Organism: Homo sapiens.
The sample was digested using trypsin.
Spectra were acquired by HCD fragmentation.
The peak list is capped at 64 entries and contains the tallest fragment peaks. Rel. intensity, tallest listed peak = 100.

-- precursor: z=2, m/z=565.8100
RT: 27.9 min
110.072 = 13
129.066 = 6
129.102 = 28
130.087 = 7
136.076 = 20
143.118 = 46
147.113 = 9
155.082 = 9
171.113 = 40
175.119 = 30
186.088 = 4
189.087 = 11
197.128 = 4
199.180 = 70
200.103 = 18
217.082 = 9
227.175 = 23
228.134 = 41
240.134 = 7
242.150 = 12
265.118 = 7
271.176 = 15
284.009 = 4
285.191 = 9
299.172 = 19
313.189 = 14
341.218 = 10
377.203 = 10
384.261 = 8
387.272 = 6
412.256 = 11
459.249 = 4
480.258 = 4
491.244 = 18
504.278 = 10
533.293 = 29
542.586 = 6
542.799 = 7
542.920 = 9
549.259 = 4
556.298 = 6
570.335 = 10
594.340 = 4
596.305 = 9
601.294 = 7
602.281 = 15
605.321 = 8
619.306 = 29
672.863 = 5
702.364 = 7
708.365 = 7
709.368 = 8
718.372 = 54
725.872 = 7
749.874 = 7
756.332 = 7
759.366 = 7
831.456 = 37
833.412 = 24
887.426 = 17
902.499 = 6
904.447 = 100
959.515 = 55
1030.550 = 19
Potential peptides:
* VAGALVQNTEK isolated at M+1 (confidence 90%)
Chemical formula: C48H84N14O17; Matched intensity: 51%; Species: Homo sapiens; Order taken from the database: T9-E10
Annotated peaks:
110.072 = 13 <none>
129.066 = 6 <AG internal>
129.102 = 28 <y(1)-H2O>
130.087 = 7 <y(1)-NH3>
136.076 = 20 <none>
143.118 = 46 <a(2)>
147.113 = 9 <y(1)>
155.082 = 9 <none>
171.113 = 40 <b(2)>
175.119 = 30 <none>
186.088 = 4 <none>
189.087 = 11 <none>
197.128 = 4 <none>
199.180 = 70 <none>
200.103 = 18 <AGA internal>
217.082 = 9 <none>
227.175 = 23 <none>
228.134 = 41 <b(3)>
240.134 = 7 <none>
242.150 = 12 <GAL internal>
265.118 = 7 <none>
271.176 = 15 <a(4)>
284.009 = 4 <none>
285.191 = 9 <none>
299.172 = 19 <b(4)>
313.189 = 14 <AGAL internal>
341.218 = 10 <LVQ internal>
377.203 = 10 <y(3)>
384.261 = 8 <a(5)>
387.272 = 6 <none>
412.256 = 11 <b(5)>
459.249 = 4 <none>
480.258 = 4 <y(9)++>
491.244 = 18 <y(4)>
504.278 = 10 <none>
533.293 = 29 <none>
542.586 = 6 <none>
542.799 = 7 <none>
542.920 = 9 <none>
549.259 = 4 <none>
556.298 = 6 <none>
570.335 = 10 <none>
594.340 = 4 <none>
596.305 = 9 <none>
601.294 = 7 <y(5)-H2O>
602.281 = 15 <y(5)-NH3>
605.321 = 8 <none>
619.306 = 29 <y(5)>
672.863 = 5 <none>
702.364 = 7 <none>
708.365 = 7 <none>
709.368 = 8 <none>
718.372 = 54 <y(6)>
725.872 = 7 <none>
749.874 = 7 <none>
756.332 = 7 <none>
759.366 = 7 <none>
831.456 = 37 <y(7)>
833.412 = 24 <none>
887.426 = 17 <none>
902.499 = 6 <y(8)>
904.447 = 100 <none>
959.515 = 55 <y(9)>
1030.550 = 19 <y(10)>